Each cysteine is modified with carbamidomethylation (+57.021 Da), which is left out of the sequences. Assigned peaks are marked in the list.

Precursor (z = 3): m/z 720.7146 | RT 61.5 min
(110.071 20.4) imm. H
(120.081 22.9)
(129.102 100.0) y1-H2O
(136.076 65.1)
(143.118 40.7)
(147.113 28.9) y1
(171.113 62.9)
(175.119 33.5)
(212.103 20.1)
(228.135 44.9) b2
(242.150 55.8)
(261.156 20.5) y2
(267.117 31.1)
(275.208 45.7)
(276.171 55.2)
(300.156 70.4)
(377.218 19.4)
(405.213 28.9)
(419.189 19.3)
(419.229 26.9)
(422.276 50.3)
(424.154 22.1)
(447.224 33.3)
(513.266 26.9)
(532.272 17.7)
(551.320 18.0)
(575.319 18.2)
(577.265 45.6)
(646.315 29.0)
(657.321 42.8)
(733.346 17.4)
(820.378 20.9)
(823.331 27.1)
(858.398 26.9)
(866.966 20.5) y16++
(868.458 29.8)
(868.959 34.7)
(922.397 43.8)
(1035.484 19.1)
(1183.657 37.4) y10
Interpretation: INAEGGIQGHPIELIIEDNK
Est. probability: 0.90
Error: -0.1 ppm
Share of listed intensity explained: 20%
Bond coverage: 5 of 19
Protein: ABC transporter substrate-binding protein (GQ588_03185, A0A857DPI0)
Location: 73-92
Taxon: Dehalobacter restrictus
Measured neutral mass: 2159.122 Da
Looks chimeric with: GLAYIVMDPEGM(+15.99)K, 2+, precursor 720.35. Ions: b2 171.113, b3 242.150, b4 405.213, y5 577.265, y7 823.331, y8 922.397, y9 1035.484

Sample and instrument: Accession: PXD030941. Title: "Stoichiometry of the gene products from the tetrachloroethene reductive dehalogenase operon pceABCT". The biological source of the sample is Dehalobacter restrictus. Peptides were generated by digestion with trypsin. Acquisition: HCD on Orbitrap Exploris 480.